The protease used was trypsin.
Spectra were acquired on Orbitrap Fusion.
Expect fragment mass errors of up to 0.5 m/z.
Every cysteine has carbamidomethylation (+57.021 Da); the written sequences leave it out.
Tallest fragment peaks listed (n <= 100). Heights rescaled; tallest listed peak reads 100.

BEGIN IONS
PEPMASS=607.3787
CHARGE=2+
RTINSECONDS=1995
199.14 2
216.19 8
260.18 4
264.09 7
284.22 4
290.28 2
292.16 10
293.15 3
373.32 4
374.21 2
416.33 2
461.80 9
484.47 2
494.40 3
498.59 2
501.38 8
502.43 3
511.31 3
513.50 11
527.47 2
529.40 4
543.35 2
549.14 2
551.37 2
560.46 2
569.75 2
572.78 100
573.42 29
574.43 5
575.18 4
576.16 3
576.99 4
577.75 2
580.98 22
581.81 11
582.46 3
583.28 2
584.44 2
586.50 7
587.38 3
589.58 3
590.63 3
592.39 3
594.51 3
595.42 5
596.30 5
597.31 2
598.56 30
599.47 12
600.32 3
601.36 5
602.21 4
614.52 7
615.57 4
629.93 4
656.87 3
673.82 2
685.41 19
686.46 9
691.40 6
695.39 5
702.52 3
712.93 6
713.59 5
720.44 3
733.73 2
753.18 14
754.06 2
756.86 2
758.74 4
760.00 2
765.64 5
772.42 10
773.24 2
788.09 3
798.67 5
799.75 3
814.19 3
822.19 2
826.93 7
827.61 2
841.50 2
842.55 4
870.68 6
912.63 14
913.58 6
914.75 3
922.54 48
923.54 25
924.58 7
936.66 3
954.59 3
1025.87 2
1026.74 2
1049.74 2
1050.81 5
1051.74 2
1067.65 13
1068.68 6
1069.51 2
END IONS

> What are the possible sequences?
#1 TSINLALQLIK | confident, 99%

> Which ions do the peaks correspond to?
260.18 y2, 284.22 b3-H2O, 373.32 y3, 416.33 b4, 501.38 y4, 502.43 y4 isotope, 511.31 b5-H2O, 513.50 y9 2+, 529.40 b5, 598.56 prec-H2O 2+, 614.52 y5, 615.57 y5 isotope, 685.41 y6, 686.46 y6 isotope, 695.39 b7-H2O, 713.59 b7, 798.67 y7, 799.75 y7 isotope, 841.50 b8, 912.63 y8, 913.58 y8 isotope, 936.66 b9-H2O, 954.59 b9, 1067.65 b10, 1068.68 b10 isotope

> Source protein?
CRISPR-associated helicase Cas3 (cas3, A0ABT5UU26), residues 332 to 342 (not unique: other genes encoding it, 2).